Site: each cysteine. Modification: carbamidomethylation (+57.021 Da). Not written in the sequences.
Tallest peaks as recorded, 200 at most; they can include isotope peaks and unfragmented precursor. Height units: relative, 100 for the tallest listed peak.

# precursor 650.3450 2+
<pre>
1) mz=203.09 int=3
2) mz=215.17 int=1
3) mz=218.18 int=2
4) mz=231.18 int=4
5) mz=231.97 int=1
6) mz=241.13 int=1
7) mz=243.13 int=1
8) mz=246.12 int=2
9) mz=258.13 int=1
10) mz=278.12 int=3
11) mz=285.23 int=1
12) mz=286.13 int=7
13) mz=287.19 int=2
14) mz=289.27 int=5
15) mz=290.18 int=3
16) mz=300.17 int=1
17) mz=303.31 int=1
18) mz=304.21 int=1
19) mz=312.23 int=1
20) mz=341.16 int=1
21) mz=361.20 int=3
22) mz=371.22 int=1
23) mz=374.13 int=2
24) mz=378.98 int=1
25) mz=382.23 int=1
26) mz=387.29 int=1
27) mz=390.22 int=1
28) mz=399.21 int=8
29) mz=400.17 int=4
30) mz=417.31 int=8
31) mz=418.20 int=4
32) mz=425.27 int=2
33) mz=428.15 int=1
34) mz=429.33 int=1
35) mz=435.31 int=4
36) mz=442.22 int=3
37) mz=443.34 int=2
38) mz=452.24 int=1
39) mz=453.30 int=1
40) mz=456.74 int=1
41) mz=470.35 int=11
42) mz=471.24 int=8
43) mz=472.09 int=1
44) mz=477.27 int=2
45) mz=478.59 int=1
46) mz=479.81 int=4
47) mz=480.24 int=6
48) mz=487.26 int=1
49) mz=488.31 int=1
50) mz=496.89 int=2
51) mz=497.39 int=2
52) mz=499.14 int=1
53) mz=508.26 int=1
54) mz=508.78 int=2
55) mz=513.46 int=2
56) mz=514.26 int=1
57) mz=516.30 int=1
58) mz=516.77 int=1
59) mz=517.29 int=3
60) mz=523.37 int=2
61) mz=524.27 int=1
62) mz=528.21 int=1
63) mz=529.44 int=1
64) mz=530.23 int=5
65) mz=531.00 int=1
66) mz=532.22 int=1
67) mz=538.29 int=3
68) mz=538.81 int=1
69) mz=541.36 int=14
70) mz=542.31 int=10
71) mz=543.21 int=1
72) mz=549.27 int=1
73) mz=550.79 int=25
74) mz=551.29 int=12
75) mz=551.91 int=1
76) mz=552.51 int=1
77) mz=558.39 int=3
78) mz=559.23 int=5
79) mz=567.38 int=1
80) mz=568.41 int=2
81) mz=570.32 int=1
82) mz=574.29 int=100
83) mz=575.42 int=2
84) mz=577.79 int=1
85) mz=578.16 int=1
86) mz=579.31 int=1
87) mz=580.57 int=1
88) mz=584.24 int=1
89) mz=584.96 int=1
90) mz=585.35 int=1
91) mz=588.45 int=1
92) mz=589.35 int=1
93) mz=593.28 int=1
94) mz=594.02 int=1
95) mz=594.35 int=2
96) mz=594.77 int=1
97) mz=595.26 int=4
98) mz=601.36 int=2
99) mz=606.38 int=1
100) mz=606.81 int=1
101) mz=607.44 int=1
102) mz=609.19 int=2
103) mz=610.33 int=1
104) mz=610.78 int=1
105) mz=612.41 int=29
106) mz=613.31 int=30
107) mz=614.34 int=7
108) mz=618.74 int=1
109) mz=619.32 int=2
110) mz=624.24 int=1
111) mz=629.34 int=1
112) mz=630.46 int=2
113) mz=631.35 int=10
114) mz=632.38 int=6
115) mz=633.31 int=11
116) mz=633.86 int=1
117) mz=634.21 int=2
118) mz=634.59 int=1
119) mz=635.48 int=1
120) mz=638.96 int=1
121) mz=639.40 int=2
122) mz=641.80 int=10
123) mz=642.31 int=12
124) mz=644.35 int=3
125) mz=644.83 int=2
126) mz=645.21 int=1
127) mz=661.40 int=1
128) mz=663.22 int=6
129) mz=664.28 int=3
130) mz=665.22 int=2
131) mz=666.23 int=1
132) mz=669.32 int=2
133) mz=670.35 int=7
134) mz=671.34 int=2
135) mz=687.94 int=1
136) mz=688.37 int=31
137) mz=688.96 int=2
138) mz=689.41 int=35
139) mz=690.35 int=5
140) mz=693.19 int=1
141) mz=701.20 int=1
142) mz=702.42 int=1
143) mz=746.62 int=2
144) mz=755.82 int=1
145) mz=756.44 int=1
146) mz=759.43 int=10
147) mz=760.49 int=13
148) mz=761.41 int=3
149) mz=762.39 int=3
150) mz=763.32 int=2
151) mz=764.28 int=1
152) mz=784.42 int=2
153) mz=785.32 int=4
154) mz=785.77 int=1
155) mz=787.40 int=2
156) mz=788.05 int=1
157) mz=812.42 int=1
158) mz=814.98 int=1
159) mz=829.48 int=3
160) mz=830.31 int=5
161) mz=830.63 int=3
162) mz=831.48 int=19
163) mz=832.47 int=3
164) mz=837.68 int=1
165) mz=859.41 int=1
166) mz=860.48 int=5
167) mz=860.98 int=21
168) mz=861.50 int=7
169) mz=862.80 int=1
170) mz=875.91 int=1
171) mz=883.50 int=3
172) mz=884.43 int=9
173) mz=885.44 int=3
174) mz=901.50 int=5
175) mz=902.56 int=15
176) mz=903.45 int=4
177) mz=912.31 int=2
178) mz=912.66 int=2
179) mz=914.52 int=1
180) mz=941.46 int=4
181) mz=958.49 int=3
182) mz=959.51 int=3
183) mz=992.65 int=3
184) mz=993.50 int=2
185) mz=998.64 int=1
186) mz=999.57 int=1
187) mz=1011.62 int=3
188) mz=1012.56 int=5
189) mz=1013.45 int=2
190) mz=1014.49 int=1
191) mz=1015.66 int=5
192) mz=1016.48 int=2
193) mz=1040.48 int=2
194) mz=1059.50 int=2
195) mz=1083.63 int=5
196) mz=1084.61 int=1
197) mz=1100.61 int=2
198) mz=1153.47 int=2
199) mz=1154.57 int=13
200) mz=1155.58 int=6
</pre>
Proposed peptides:
#1 DAVLAAAGDVQAAK (99%)
PTMs: none
Precursor error: -5.8 ppm
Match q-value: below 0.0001
Organism: Prymnesium parvum
Order not shown by the fragments: D1-V3, D9-V10, A13-K14
Assignments: y2 218.18, b3 286.13, y3 289.27, y4 417.31, b5 470.35, b6 541.36, b7 612.41, y6-H2O 613.31, y6 631.35, b8 669.32, y7-H2O 670.35, y7 688.37, y8 759.43, y10-NH3 884.43, y10-NH3 iso1 885.44, y10 901.50, b11 1011.62

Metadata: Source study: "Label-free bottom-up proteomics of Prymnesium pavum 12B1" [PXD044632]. The sample under study is from Prymnesium parvum. The sample: strain: 12B1; material: lyophilized cell pellet; extract: tryptic peptides (urea/SDS lysate). Cleavage enzyme: trypsin. Note that the data were acquired on Orbitrap Fusion with CID fragmentation. The fragment scans are low resolution (about ±0.5 m/z).